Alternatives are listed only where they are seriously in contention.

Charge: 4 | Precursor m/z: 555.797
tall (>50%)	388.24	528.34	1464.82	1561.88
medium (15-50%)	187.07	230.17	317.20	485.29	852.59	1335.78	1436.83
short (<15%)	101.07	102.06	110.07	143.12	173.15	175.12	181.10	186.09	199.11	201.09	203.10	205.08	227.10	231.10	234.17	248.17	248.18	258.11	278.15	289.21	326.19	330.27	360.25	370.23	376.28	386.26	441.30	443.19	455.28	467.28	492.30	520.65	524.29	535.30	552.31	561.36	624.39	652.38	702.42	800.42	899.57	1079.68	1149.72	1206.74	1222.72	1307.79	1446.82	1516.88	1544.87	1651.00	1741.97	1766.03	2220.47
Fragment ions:
205.08 → y2 +EG
248.17 → b2++ +HK[TMT6plex]
852.59 → b3 +K[TMT6plex]
1149.72 → b6 +PEA
1206.74 → b7 +G
1335.78 → b8 +E
1464.82 → b9 +E
1561.88 → b10 +P
187.07 → y2-H2O
258.11 → y3-H2O
443.19 → y5-H2O
1446.82 → b9-H2O
1741.97 → b12-H2O
1307.79 → a8
1436.83 → a9
101.07 → imm. Q
102.06 → imm. E
110.07 → imm. H
230.17 → whole tag
Leading candidate: HK[TMT6plex]K[TMT6plex]PEAGEEPPTQGAEG
How sure: very high
Could also be: none close
Chemical formula: C90[13C]8H156N24[15N]2O32
Theoretical neutral mass: 2219.1588 Da
Backbone bonds with an ion: 8 of 16
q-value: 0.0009
Protein match: PHD and RING finger domain-containing protein 1 (PHRF1, Q9P1Y6)
Protein positions: 1633-1649
Organism: Homo sapiens
Observed mass: 2219.159 Da

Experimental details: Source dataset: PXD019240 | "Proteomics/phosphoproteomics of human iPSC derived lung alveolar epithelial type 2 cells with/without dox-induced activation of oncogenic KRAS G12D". Species of origin: Homo sapiens. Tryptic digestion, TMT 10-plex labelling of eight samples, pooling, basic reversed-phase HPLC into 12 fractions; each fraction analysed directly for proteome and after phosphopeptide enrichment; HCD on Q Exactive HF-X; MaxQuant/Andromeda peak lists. Recorded for this sample: strain: iPSC line with NKX2-1 GFP and SFTPC tdTomato reporters; material: iPSC-derived alveolar epithelial type 2 cells; genotype: doxycycline-inducible KRAS G12D in AAVS1; extract: whole proteome; tmt mix: doxycycline vs vehicle. The proteins were cleaved with trypsin. Recorded on Q Exactive HF-X. Where isotope peaks gave a fragment's charge, it was converted to its singly charged m/z.